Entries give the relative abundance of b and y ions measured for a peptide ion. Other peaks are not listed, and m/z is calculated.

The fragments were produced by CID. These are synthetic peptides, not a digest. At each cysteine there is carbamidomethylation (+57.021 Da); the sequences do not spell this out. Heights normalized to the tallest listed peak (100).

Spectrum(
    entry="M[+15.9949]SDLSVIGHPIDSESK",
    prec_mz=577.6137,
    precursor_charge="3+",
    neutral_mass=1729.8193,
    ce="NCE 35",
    data=[(234.145, 14, "y2"), (235.075, 13, "b2"), (350.102, 12, "b3"), (363.187, 2, "y3"), (388.195, 9, "y7^2"), (450.219, 12, "y4"), (456.725, 13, "y8^2"), (463.186, 16, "b4"), (478.729, 6, "b9^2"), (485.235, 24, "y9^2"), (527.255, 11, "b10^2"), (541.777, 60, "y10^2"), (550.218, 33, "b5"), (565.246, 67, "y5"), (591.312, 30, "y11^2"), (634.828, 100, "y12^2"), (641.311, 8, "b12^2"), (649.286, 4, "b6"), (678.330, 5, "y6"), (684.827, 8, "b13^2"), (691.370, 42, "y13^2"), (749.348, 89, "b14^2"), (762.370, 6, "b7"), (775.383, 29, "y7"), (792.864, 36, "b15^2"), (819.392, 4, "b8"), (912.442, 3, "y8"), (956.451, 3, "b9"), (969.464, 5, "y9"), (1082.548, 1, "y10")]
)

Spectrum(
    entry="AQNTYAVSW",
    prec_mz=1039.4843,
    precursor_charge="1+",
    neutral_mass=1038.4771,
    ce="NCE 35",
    data=[(415.194, 4, "b4"), (462.235, 2, "y4"), (578.257, 12, "b5"), (625.298, 6, "y5"), (649.294, 22, "b6"), (726.346, 4, "y6"), (748.362, 100, "b7"), (835.394, 57, "b8"), (840.389, 7, "y7")]
)

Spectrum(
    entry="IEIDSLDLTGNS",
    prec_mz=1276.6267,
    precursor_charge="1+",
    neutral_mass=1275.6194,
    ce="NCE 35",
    data=[(378.162, 1, "y4"), (471.245, 7, "b4"), (491.246, 3, "y5"), (558.277, 9, "b5"), (606.273, 10, "y6"), (671.361, 17, "b6"), (719.357, 6, "y7"), (786.388, 65, "b7"), (806.389, 12, "y8"), (899.472, 64, "b8"), (921.416, 9, "y9"), (1000.520, 67, "b9"), (1034.500, 25, "y10"), (1057.541, 29, "b10"), (1171.584, 100, "b11")]
)

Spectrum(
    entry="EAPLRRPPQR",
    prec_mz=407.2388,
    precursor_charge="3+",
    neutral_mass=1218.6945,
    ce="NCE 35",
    data=[(175.119, 29, "y1"), (249.145, 21, "y4^2"), (298.140, 14, "b3"), (327.196, 21, "y5^2"), (362.217, 79, "b6^2"), (400.230, 36, "y3"), (459.269, 14, "b8^2"), (497.283, 100, "y4"), (510.315, 36, "y8^2"), (523.299, 71, "b9^2")]
)

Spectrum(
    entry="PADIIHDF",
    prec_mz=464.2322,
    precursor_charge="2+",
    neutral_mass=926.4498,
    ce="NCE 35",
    data=[(166.086, 6, "y1"), (169.097, 13, "b2"), (281.113, 20, "y2"), (284.124, 17, "b3"), (324.179, 18, "b6^2"), (381.693, 100, "b7^2"), (397.208, 20, "b4"), (415.706, 6, "y7^2"), (418.172, 27, "y3"), (510.292, 12, "b5"), (531.256, 18, "y4"), (644.340, 9, "y5"), (647.351, 31, "b6"), (759.367, 63, "y6"), (762.378, 7, "b7"), (830.404, 21, "y7")]
)

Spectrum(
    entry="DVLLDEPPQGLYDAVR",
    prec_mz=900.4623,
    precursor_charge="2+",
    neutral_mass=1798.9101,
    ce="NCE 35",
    data=[(328.187, 4, "b3"), (345.224, 2, "y3"), (441.271, 5, "b4"), (460.251, 3, "y4"), (509.769, 1, "y9^2"), (556.298, 4, "b5"), (558.296, 11, "y10^2"), (623.315, 8, "y5"), (685.340, 27, "b6"), (736.873, 11, "y13^2"), (782.393, 1, "b7"), (793.420, 17, "y7"), (1007.504, 3, "b9"), (1018.532, 8, "y9"), (1064.526, 1, "b10"), (1115.584, 100, "y10"), (1177.610, 6, "b11"), (1244.627, 14, "y11"), (1340.673, 3, "b12"), (1359.654, 18, "y12"), (1455.700, 1, "b13"), (1472.738, 3, "y13"), (1526.737, 1, "b14"), (1625.806, 6, "b15")]
)

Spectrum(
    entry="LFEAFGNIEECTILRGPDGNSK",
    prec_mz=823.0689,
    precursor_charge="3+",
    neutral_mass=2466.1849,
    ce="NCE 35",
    data=[(261.160, 4, "b2"), (348.188, 2, "y3"), (390.202, 4, "b3"), (405.209, 2, "y4"), (415.709, 1, "y8^2"), (461.239, 6, "b4"), (472.251, 2, "y9^2"), (528.793, 1, "y10^2"), (579.317, 2, "y11^2"), (608.308, 7, "b5"), (659.333, 2, "y12^2"), (665.329, 3, "b6"), (674.310, 3, "y7"), (723.854, 3, "y13^2"), (779.372, 5, "b7"), (788.375, 22, "y14^2"), (844.917, 10, "y15^2"), (892.456, 4, "b8"), (897.448, 2, "b15^2"), (901.939, 16, "y16^2"), (925.959, 1, "b16^2"), (930.449, 81, "y17^2"), (1003.984, 64, "y18^2"), (1021.499, 4, "b9"), (1039.502, 52, "y19^2"), (1104.024, 100, "y20^2"), (1117.531, 1, "b20^2"), (1177.558, 6, "y21^2")]
)

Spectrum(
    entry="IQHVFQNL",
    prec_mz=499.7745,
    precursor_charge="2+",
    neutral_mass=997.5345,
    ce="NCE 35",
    data=[(239.642, 2, "b4^2"), (242.150, 7, "b2"), (246.145, 42, "y2"), (374.203, 21, "y3"), (377.206, 13, "b6^2"), (379.209, 24, "b3"), (434.227, 77, "b7^2"), (443.233, 16, "y7^2"), (478.277, 87, "b4"), (521.272, 34, "y4"), (620.340, 9, "y5"), (625.346, 42, "b5"), (753.404, 100, "b6"), (757.399, 10, "y6"), (867.447, 23, "b7"), (885.458, 6, "y7")]
)

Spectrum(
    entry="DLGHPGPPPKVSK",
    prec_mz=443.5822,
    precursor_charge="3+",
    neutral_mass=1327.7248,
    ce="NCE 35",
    data=[(229.118, 7, "b2"), (328.211, 1, "y6^2"), (337.666, 3, "b7^2"), (376.737, 6, "y7^2"), (386.193, 3, "b8^2"), (405.248, 20, "y8^2"), (423.199, 8, "b4"), (434.719, 5, "b9^2"), (453.774, 31, "y9^2"), (522.303, 4, "y10^2"), (550.814, 100, "y11^2"), (558.361, 6, "y5"), (577.273, 3, "b6"), (591.817, 3, "b12^2"), (607.356, 2, "y12^2"), (655.414, 4, "y6"), (674.326, 1, "b7"), (752.466, 2, "y7"), (809.488, 1, "y8"), (906.541, 8, "y9")]
)

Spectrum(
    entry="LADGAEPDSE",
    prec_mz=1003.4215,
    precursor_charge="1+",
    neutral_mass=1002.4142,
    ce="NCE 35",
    data=[(300.155, 2, "b3"), (350.119, 2, "y3"), (357.177, 1, "b4"), (428.214, 3, "b5"), (447.172, 100, "y4"), (557.257, 71, "b6"), (576.215, 25, "y5"), (654.309, 4, "b7"), (704.273, 9, "y7"), (769.336, 28, "b8"), (819.300, 48, "y8"), (856.368, 42, "b9")]
)

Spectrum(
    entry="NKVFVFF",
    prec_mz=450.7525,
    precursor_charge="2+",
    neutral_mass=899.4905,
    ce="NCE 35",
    data=[(166.086, 62, "y1"), (243.145, 29, "b2"), (245.145, 2, "b4^2"), (294.679, 3, "b5^2"), (313.155, 84, "y2"), (342.214, 23, "b3"), (368.213, 46, "b6^2"), (393.731, 8, "y6^2"), (412.223, 38, "y3"), (489.282, 29, "b4"), (559.292, 33, "y4"), (588.350, 86, "b5"), (658.360, 47, "y5"), (735.419, 100, "b6"), (786.455, 1, "y6")]
)

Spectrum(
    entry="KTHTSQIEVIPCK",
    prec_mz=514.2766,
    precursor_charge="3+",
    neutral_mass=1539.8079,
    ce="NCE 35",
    data=[(230.150, 3, "b2"), (259.144, 3, "y4^2"), (307.143, 6, "y2"), (308.678, 3, "y5^2"), (342.177, 20, "b6^2"), (367.209, 9, "b3"), (373.199, 4, "y6^2"), (398.719, 57, "b7^2"), (404.196, 100, "y3"), (429.741, 7, "y7^2"), (463.241, 96, "b8^2"), (468.257, 12, "b4"), (493.771, 13, "y8^2"), (517.280, 3, "y4"), (537.287, 6, "y9^2"), (555.289, 14, "b5"), (569.317, 41, "b10^2"), (587.810, 6, "y10^2"), (616.349, 59, "y5"), (617.843, 19, "b11^2"), (656.340, 6, "y11^2"), (683.347, 16, "b6"), (697.858, 39, "b12^2"), (706.864, 12, "y12^2"), (745.391, 48, "y6"), (796.431, 14, "b7"), (858.475, 10, "y7"), (925.474, 6, "b8"), (1024.542, 4, "b9")]
)

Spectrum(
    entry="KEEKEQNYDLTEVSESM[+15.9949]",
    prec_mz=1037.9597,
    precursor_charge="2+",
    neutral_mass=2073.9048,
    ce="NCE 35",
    data=[(382.128, 4, "y3"), (469.160, 25, "y4"), (515.282, 12, "b4"), (525.249, 4, "b8^2"), (568.228, 17, "y5"), (639.304, 4, "b10^2"), (644.325, 12, "b5"), (754.349, 12, "b12^2"), (772.384, 17, "b6"), (798.319, 21, "y7"), (803.883, 17, "b13^2"), (844.870, 12, "y14^2"), (847.399, 12, "b14^2"), (886.427, 25, "b7"), (911.403, 58, "y8"), (955.437, 50, "b16^2"), (973.912, 100, "y16^2"), (1049.490, 21, "b8"), (1164.517, 50, "b9"), (1277.601, 37, "b10"), (1378.649, 29, "b11"), (1507.691, 46, "b12"), (1606.760, 62, "b13"), (1688.732, 4, "y14"), (1693.792, 8, "b14"), (1822.834, 8, "b15")]
)

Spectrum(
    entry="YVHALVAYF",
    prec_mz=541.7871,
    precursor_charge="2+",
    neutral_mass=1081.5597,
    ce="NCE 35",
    data=[(166.086, 28, "y1"), (263.139, 1, "b2"), (329.150, 46, "y2"), (377.716, 2, "b7^2"), (400.198, 14, "b3"), (410.721, 6, "y7^2"), (459.248, 55, "b8^2"), (460.255, 17, "y8^2"), (471.235, 2, "b4"), (499.255, 7, "y4"), (584.319, 9, "b5"), (683.388, 33, "b6"), (754.425, 62, "b7"), (820.435, 2, "y7"), (917.488, 100, "b8"), (919.504, 2, "y8")]
)